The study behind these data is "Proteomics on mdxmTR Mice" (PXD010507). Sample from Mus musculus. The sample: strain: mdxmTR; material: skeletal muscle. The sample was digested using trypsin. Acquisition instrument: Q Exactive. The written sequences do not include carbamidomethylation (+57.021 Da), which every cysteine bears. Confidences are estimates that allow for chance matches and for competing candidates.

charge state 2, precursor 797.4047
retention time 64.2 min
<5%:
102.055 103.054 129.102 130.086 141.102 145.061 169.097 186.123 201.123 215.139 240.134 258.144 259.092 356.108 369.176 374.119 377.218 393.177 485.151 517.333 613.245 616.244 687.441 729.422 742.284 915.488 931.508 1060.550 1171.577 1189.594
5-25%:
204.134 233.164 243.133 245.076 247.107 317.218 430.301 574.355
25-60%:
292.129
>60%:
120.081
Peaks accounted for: no ion series assigned
Proposed peptides: no reliable match
Neutral mass: 1592.795 Da